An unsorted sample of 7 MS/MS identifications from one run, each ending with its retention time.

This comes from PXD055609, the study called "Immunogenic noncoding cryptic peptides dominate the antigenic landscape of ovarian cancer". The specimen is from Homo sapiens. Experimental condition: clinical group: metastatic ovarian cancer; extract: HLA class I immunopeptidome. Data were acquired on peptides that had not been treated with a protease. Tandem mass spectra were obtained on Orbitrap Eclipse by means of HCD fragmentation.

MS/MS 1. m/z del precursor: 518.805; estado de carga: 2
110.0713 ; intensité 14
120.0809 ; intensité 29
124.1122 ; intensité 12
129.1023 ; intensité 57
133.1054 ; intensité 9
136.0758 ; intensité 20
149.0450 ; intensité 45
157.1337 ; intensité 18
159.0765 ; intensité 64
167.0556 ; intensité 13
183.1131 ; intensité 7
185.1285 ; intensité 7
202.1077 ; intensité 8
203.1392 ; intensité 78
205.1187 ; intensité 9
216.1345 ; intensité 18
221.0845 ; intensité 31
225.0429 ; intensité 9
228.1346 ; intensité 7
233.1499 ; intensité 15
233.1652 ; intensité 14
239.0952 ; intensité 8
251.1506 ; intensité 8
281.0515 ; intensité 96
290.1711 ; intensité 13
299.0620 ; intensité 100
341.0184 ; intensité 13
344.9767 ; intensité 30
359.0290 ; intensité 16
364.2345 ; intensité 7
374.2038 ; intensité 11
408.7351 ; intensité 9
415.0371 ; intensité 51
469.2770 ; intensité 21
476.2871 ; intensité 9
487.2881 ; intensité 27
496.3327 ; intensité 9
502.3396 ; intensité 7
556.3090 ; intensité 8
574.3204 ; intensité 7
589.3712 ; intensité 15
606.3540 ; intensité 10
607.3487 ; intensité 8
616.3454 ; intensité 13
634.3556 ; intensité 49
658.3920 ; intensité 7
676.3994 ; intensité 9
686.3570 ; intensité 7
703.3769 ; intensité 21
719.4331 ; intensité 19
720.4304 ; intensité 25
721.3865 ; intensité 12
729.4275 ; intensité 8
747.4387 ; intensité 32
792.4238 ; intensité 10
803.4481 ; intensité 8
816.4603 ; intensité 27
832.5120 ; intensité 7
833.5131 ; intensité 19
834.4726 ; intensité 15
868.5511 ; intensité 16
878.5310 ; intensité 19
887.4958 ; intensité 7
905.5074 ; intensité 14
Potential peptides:
1) SASKIFISAL | confident, 99%
Fragment matches:
mz,ion
203.1392,y2
159.0765,b2
634.3556,b6
747.4387,b7
120.0809,imm. F
487.2881,b5
816.4603,b8-H2O
469.2770,b5-H2O
878.5310,y8
834.4726,b8
905.5074,b9
616.3454,b6-H2O
290.1711,y3
374.2038,b4
476.2871,internal-SKIF
408.7351,b8-H2O++
729.4275,b7-H2O
185.1285,y2-H2O
887.4958,b9-H2O
502.3396,internal-KIFI
tR = 73.8 min

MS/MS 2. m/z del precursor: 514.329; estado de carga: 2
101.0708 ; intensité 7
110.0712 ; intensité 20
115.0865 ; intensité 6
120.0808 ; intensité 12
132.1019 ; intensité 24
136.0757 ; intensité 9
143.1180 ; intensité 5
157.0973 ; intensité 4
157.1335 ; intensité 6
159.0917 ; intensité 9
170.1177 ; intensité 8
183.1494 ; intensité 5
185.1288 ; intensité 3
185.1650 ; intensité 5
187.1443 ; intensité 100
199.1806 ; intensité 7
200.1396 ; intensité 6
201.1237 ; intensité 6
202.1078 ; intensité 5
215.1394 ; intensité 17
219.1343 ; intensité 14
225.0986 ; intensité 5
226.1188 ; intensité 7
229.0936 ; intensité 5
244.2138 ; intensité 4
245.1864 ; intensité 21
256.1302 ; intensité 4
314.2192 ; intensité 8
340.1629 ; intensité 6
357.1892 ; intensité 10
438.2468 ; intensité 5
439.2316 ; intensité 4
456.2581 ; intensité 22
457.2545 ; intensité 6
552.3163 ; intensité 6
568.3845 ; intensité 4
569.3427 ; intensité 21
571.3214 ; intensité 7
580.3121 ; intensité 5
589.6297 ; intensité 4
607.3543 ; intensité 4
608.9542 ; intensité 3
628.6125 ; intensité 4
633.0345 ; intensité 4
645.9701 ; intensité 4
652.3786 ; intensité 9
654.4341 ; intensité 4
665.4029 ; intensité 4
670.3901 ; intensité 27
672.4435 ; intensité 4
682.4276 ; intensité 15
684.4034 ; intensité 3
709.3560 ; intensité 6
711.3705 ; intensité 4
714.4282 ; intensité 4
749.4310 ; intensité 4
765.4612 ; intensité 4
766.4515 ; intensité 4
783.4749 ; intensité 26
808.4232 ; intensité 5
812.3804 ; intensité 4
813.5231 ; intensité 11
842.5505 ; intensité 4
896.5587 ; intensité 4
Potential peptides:
1) TINNKVILL | confident, 98%
Fragment matches:
mz,ion
187.1443,a2
670.3901,b6
783.4749,b7
132.1019,y1
456.2581,internal-NNKV
245.1864,y2
215.1394,b2
813.5231,y7
357.1892,internal-NNK
652.3786,b6-H2O
571.3214,b5
229.0936,internal-NN
896.5587,b8
766.4515,b7-NH3
765.4612,b7-H2O
tR = 66.9 min

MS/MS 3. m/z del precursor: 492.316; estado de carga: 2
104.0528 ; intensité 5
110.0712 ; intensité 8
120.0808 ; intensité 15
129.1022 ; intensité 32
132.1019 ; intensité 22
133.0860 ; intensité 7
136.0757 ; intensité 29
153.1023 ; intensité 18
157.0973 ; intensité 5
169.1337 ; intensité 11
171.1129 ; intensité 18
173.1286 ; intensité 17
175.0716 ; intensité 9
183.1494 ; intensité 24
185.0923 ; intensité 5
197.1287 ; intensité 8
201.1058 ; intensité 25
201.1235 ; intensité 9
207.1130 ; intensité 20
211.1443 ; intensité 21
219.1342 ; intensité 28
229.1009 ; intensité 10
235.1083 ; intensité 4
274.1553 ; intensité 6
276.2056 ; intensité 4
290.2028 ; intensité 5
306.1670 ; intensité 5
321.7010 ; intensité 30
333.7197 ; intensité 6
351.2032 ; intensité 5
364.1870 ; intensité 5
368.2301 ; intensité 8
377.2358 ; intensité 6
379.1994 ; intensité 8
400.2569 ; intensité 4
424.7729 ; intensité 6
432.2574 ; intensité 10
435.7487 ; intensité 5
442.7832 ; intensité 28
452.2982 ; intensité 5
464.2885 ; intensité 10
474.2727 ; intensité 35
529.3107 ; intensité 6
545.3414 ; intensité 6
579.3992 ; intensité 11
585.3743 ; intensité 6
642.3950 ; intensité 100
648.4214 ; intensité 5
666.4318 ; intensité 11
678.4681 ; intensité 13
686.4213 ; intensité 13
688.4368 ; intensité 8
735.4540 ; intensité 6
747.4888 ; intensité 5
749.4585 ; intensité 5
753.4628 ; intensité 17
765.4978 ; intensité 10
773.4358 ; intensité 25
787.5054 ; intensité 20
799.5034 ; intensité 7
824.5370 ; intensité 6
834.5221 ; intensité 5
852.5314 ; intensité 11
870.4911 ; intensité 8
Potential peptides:
1) VPVRILSSL | confident, 99%
Fragment matches:
mz,ion
442.7832,y8++
219.1342,y2
132.1019,y1
787.5054,y7
678.4681,b6
579.3992,internal-PVRIL
852.5314,b8
666.4318,internal-PVRILS
169.1337,a2
765.4978,b7
201.1235,y2-H2O
688.4368,y6
197.1287,b2
824.5370,a8
834.5221,b8-H2O
747.4888,b7-H2O
452.2982,b4
306.1670,y3
tR = 74.1 min

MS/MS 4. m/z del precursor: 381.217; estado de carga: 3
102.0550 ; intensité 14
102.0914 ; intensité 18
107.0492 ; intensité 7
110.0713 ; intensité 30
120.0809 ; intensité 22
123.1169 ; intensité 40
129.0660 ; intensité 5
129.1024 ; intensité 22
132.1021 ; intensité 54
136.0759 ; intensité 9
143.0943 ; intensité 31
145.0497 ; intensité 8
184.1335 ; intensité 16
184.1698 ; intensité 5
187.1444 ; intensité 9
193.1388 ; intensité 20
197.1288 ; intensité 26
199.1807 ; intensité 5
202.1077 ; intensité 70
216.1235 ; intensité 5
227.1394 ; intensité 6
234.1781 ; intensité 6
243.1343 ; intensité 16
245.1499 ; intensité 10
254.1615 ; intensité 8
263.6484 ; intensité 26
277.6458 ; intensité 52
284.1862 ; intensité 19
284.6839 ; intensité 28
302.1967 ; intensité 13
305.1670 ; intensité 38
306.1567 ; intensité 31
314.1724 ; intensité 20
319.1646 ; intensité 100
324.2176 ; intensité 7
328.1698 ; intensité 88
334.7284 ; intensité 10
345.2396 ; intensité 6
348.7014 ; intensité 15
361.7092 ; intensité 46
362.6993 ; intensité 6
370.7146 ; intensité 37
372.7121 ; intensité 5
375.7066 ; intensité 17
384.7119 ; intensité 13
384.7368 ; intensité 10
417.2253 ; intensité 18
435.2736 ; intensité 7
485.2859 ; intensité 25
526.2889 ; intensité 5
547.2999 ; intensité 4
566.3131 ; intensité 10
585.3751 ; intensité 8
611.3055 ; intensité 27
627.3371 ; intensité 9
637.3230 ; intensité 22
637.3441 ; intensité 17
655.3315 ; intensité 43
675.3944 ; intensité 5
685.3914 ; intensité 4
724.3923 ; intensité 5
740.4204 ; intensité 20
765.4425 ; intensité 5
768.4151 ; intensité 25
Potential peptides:
1) RPYHTIIEI | confident, 99%
Fragment matches:
mz,ion
319.1646,b5-H2O++
328.1698,b5++
132.1021,y1
277.6458,b4++
655.3315,b5
110.0713,imm. H
768.4151,b6
637.3230,b5-H2O
740.4204,a6
417.2253,b3
375.7066,b6-H2O++
243.1343,y2-H2O
102.0550,imm. E
384.7119,b6++
136.0759,imm. Y
627.3371,a5
254.1615,b2
tR = 54.1 min

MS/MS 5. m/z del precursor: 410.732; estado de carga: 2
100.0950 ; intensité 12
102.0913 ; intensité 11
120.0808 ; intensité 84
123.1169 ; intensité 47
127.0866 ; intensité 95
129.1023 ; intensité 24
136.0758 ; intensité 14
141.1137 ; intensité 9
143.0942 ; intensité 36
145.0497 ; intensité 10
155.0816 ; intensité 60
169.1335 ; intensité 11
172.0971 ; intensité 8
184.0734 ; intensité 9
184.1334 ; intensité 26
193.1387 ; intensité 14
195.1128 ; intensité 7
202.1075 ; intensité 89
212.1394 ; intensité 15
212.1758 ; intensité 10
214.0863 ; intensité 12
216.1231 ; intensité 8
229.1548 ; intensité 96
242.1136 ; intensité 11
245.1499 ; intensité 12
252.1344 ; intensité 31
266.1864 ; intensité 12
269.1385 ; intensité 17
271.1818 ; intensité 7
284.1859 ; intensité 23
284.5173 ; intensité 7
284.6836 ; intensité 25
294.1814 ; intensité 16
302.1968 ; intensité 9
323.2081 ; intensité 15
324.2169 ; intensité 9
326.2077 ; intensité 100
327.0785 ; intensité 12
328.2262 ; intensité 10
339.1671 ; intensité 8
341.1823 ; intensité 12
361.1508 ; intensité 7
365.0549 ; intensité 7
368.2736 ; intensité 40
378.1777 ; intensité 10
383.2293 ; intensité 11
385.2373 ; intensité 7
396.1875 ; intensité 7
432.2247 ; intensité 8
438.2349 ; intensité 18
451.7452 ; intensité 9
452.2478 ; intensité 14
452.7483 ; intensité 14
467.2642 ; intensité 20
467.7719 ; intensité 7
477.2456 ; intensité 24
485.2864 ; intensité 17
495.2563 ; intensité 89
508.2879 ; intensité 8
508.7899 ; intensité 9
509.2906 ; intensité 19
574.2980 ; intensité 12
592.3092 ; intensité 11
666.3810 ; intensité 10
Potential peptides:
1) GPPVSGPPL | confident, 99%
Fragment matches:
mz,ion
326.2077,y3
229.1548,y2
127.0866,a2
495.2563,b6
155.0816,b2
252.1344,b3
477.2456,b6-H2O
467.2642,a6
438.2349,b5
294.1814,internal-PPV
452.2478,y5-H2O
574.2980,b7-H2O
341.1823,internal-PVSG
592.3092,b7
383.2293,y4
242.1136,internal-SGP
666.3810,y7
339.1671,internal-SGPP
195.1128,internal-PP
tR = 64.2 min

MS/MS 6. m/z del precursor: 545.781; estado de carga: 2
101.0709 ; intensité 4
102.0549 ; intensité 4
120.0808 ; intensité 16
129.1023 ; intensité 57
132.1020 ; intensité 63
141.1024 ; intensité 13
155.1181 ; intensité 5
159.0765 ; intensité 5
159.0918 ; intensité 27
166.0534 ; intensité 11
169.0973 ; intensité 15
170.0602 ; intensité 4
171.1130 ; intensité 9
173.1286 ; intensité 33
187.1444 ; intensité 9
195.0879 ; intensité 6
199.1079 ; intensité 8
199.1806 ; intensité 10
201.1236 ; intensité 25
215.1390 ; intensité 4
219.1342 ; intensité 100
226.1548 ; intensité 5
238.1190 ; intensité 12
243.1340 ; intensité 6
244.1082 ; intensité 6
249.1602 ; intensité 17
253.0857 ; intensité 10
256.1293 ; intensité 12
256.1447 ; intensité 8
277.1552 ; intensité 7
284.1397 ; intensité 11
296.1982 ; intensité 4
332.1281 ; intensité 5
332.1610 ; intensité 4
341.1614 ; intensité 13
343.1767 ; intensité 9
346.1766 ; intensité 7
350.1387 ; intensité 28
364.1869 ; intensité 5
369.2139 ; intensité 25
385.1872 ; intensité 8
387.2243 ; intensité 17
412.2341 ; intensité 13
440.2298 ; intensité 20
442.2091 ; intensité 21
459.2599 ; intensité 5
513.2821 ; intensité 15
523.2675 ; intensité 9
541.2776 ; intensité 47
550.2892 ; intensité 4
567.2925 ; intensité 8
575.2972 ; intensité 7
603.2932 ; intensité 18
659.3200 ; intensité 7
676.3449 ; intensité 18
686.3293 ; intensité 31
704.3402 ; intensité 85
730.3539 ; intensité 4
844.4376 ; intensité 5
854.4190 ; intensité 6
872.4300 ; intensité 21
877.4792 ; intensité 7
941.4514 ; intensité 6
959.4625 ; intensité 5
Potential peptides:
1) TPWGVYPASL | confident, 99%
Fragment matches:
mz,ion
219.1342,y2
704.3402,b6
132.1020,y1
541.2776,b5
686.3293,b6-H2O
159.0918,imm. W
201.1236,y2-H2O
369.2139,y4-H2O
872.4300,b8
442.2091,b4
440.2298,internal-PWGV
676.3449,a6
603.2932,internal-PWGVY
387.2243,y4
169.0973,internal-PA
513.2821,a5
141.1024,internal-PA-CO
341.1614,internal-PWG
256.1293,internal-PAS
238.1190,internal-PAS-H2O
284.1397,internal-PW
171.1130,a2
343.1767,internal-WGV
523.2675,b5-H2O
199.1079,b2
256.1447,internal-PW-CO
385.1872,b3
244.1082,internal-WG
854.4190,b8-H2O
941.4514,b9-H2O
959.4625,b9
159.0765,internal-AS
844.4376,a8
550.2892,y5
332.1610,internal-YPA
tR = 100.0 min

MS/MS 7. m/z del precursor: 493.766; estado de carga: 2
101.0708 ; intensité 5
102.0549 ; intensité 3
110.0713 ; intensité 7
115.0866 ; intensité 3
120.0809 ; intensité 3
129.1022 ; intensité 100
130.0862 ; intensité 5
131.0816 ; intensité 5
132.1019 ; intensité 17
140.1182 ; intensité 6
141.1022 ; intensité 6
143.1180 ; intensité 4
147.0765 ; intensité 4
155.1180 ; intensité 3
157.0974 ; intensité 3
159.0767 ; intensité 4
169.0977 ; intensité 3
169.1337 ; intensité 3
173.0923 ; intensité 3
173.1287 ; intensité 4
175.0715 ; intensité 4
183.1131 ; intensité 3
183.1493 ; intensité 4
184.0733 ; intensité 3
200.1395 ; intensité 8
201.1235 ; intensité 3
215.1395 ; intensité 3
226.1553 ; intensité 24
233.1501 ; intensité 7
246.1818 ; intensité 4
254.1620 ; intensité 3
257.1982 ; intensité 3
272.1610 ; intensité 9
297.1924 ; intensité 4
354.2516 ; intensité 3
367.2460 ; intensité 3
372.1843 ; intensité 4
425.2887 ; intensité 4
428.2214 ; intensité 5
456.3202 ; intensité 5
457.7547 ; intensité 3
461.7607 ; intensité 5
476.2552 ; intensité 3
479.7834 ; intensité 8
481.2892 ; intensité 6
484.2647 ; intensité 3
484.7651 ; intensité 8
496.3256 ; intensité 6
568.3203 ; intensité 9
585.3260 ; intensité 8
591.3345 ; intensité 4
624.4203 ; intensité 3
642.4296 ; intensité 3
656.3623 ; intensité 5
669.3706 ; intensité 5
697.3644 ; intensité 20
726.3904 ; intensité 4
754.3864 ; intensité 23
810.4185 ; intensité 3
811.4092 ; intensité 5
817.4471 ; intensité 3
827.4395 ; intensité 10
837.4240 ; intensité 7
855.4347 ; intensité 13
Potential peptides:
1) RPLNSEGTL | confident, 99%
Fragment matches:
mz,ion
754.3864,b7
697.3644,b6
132.1019,y1
855.4347,b8
827.4395,a8
568.3203,b5
272.1610,y3-H2O
484.7651,prec-H2O++
233.1501,y2
837.4240,b8-H2O
481.2892,b4
669.3706,a6
428.2214,b8++
726.3904,a7
367.2460,b3
254.1620,b2
102.0549,imm. E
215.1395,y2-H2O
tR = 32.7 min